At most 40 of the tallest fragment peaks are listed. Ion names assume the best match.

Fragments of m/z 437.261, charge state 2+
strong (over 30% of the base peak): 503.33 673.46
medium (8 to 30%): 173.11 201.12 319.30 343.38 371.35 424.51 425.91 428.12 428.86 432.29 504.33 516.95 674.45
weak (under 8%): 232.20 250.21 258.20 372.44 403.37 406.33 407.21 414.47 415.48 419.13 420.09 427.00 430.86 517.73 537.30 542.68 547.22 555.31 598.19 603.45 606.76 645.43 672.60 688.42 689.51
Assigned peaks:
173.11,a2
201.12,b2
232.20,y2
258.20,b3
319.30,y3
371.35,b4
372.44,b4 isotope
428.12,parent-H2O++
432.29,y4
503.33,y5
504.33,y5 isotope
537.30,b6-H2O
555.31,b6
673.46,y7
674.45,y7 isotope
Putative peptide: TVGIALSGR (very strong)
Elemental formula: C37H68N12O12; Bonds covered: 6 of 8; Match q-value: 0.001; Measured neutral mass: 872.507 Da; Residues the ladder does not order: T1-V2, G8-R9

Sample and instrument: The study's record names Bathymodiolus thermophilus and Bathymodiolus azoricus. Conditions of this sample: material: gill tissue. Enzyme used for proteolysis: trypsin. Fragment masses are of low resolution, good to about 0.5 m/z.